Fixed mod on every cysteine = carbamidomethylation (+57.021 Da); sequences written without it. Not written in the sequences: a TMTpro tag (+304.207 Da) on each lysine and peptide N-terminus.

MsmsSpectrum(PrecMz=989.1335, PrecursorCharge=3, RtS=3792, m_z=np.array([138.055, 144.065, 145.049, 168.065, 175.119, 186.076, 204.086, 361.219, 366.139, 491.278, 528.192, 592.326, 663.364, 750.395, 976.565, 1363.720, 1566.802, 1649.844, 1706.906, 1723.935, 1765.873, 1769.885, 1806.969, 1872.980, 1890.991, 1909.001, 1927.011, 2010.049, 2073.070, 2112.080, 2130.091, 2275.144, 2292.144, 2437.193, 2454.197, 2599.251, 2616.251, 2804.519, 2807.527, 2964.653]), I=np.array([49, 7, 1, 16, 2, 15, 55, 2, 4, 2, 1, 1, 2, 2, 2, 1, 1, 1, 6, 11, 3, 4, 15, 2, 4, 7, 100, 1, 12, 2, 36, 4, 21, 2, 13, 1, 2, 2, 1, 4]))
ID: GETASLLCN[Glycan:HexNAc3Hex3Fuc1]ISVR
How sure: probable
Mods: an N-glycan of composition HexNAc3Hex3Fuc1 on N9
Monoisotopic mass: 2964.3804 Da
Mass error: -0.6 ppm
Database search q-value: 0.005
Protein's organism: Rattus norvegicus
Observed mass: 2964.379 Da
Explained peaks:
138.055	ox HexNAc fragment
144.065	ox HexNAc fragment
168.065	ox HexNAc-2H2O
175.119	y(1)
186.076	ox HexNAc-H2O
204.086	ox HexNAc
361.219	y(3)
366.139	ox HexHexNAc
491.278	b(2)
528.192	ox Hex2HexNAc
592.326	b(3)
663.364	b(4)
750.395	b(5)
976.565	b(7)
1363.720	b(10)
1723.935	Y0
1927.011	Y1
2073.070	Y1+Fuc
2130.091	Y2
2292.144	Y3
2454.197	Y4
2616.251	Y5

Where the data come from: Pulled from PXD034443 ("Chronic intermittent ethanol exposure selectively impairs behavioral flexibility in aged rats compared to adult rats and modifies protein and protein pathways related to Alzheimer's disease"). The sample originates from Rattus norvegicus. Sample conditions: material: hippocampus; time: aged (70 weeks old at start); tmt mix: ethanol gavage and water gavage rats; fraction: 1. Protein cleavage by trypsin. Note that the instrument was Q Exactive HF.